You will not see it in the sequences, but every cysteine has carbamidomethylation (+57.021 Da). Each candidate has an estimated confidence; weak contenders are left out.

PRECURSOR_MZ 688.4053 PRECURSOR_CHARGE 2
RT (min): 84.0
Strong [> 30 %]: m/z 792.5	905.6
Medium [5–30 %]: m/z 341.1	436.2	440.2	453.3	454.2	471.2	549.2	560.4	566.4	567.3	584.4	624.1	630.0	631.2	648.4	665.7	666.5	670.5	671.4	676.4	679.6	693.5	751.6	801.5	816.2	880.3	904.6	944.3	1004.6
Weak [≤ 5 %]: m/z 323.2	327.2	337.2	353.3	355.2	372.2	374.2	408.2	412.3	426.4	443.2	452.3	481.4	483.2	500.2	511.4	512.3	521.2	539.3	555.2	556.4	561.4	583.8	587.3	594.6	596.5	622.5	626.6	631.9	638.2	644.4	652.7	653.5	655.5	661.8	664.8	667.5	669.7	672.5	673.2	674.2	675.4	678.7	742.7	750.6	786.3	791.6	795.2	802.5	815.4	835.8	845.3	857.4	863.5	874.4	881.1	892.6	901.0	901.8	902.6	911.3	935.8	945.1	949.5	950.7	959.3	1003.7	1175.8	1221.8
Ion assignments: 353.3 y3 | 481.4 y4 | 596.5 y5 | 693.5 y6 | 792.5 y7 | 905.6 y8 | 1004.6 y9 | 1175.8 y11 | 372.2 b4 | 471.2 b5 | 584.4 b6 | 1221.8 b12 | 676.4 y6-NH3 | 453.3 b5-H2O | 454.2 b5-NH3 | 566.4 b6-H2O | 567.3 b6-NH3 | 666.5 b7-NH3 | 443.2 a5 | 556.4 a6 | 655.5 a7 | 667.5 b7-NH3 isotope
Proposed peptide: SLGNVIVPDQVVK[+8.0142] - high, 99%
PTMs: a heavy SILAC label on K13
Formula: C55[13C]6H106N14[15N]2O19
Precursor error: -0.1 ppm
Matched intensity: 48%
Backbone bonds with an ion: 9 of 12
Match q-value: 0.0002
Source protein: Isoleucine--tRNA ligase (ileS, A6QG93)
Residues: 599-611
Precursor neutral mass: 1374.796 Da
Residues whose order the peaks leave open: S1-L2, G3-N4

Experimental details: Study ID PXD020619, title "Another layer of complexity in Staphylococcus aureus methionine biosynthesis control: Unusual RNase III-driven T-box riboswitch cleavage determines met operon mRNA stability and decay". The sample comes from Staphylococcus aureus subsp. aureus str. Newman. The digestion used trypsin. Dissociation method: CID. Expect fragment mass errors of up to 0.5 m/z.